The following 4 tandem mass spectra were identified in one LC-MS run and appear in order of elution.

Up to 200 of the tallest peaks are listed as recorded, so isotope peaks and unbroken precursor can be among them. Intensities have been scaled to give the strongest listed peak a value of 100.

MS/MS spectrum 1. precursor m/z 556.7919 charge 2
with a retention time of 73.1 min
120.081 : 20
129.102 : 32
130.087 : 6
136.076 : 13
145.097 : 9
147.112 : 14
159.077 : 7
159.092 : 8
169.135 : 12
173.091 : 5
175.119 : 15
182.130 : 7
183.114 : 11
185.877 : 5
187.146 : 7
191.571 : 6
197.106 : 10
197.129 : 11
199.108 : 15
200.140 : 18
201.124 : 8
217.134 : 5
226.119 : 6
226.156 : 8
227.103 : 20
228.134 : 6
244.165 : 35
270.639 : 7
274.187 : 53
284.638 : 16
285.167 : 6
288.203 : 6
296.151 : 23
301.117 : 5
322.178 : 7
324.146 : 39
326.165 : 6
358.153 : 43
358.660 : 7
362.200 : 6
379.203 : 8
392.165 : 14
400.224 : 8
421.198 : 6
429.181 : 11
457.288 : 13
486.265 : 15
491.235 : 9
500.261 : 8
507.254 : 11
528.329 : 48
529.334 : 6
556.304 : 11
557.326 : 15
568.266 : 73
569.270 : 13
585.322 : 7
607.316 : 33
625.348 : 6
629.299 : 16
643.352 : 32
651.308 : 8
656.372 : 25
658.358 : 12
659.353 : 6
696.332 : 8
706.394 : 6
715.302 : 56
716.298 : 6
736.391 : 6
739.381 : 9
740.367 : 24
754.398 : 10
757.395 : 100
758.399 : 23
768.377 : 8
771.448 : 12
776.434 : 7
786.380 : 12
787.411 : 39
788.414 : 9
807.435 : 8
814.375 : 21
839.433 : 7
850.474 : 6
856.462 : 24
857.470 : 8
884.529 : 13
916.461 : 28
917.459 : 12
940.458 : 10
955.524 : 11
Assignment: VPEMAVPDVR (0.99)
Formula: C48H81N13O15S | Precursor mass error: -0.3 ppm | Share of listed intensity explained: 16% | Protein match: Periaxin (Prx, O55103)
Ion assignments: y(1) (175.119) | y(2) (274.187) | y(4) (486.265) | y(6) (656.372) | y(7) (787.411) | y(8) (916.461) | y(9)^2+ (507.254) | b(2) (197.129) | b(3) (326.165) | a(2) (169.135) | y(7) isotope (788.414) | y(8) isotope (917.459)

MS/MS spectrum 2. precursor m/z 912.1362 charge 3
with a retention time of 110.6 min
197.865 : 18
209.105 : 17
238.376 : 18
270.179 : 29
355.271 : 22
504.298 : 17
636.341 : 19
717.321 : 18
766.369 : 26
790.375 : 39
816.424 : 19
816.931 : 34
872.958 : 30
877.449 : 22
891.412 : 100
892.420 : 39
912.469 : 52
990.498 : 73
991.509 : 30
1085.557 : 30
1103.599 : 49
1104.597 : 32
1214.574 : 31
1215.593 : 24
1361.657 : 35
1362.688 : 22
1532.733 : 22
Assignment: AHSAPINSVLLVDENALVTGDDTGGIR (0.90)
Formula: C116H192N34O42 | Precursor mass error: -2.4 ppm | Share of listed intensity explained: 65% | Protein match: WD repeat-containing protein 55 (Wdr55, Q9CX97)
Ion assignments: y(8) (790.375) | y(9) (891.412) | y(10) (990.498) | y(15) (1532.733) | b(2) (209.105) | b(9) (877.449) | b(11) (1103.599) | b(16)^2+ (816.424) | b(17)^2+ (872.958) | y(11)-H2O (1085.557) | b(25)-NH3^2+ (1215.593) | b(16)^2+ isotope (816.931) | y(9) isotope (892.420) | y(10) isotope (991.509) | b(11) isotope (1104.597)

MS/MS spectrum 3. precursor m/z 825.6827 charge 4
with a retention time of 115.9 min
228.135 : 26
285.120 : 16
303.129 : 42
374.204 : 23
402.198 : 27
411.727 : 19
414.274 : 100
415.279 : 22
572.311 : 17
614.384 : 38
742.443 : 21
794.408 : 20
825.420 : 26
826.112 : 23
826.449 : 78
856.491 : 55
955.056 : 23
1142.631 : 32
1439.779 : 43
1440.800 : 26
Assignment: STNVAVDSGGFDELGGLLKPTVASQNQSLPVAK (0.90)
Formula: C143H235N39O50 | Precursor mass error: -0.8 ppm | Share of listed intensity explained: 68% | Protein match: Phosphatidylinositol-binding clathrin assembly protein (Picalm, Q7M6Y3)
Ion assignments: y(4) (414.274) | y(6) (614.384) | y(7) (742.443) | y(8) (856.491) | y(11) (1142.631) | y(14) (1439.779) | b(3) (303.129) | b(4) (402.198) | b(6) (572.311) | b(3)-H2O (285.120) | a(4) (374.204) | internal LGG (228.135) | y(4) isotope (415.279)

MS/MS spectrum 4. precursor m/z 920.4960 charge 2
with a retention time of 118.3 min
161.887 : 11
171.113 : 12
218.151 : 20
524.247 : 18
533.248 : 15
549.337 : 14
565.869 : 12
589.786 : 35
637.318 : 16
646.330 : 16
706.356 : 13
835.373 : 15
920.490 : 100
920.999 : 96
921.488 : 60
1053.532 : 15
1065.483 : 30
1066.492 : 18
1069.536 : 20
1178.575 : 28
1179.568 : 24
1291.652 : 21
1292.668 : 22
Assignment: ARESYVETELIFALAK (0.90)
Formula: C84H134N20O26 | Precursor mass error: -0.2 ppm | Share of listed intensity explained: 70%
Ion assignments: y(2) (218.151) | y(5) (549.337) | b(6) (706.356) | b(9) (1065.483) | b(9)^2+ (533.248) | b(10) (1178.575) | b(10)^2+ (589.786) | b(11) (1291.652) | b(11)^2+ (646.330) | b(9)-H2O^2+ (524.247) | b(11)-H2O^2+ (637.318) | parent^2+ (920.490) | parent^2+ isotope (920.999) | b(9) isotope (1066.492)

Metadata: Species: Mus musculus. Peptides were generated by digestion with trypsin. The fragmentation method was HCD, and the measurements were made on Orbitrap Exploris 480.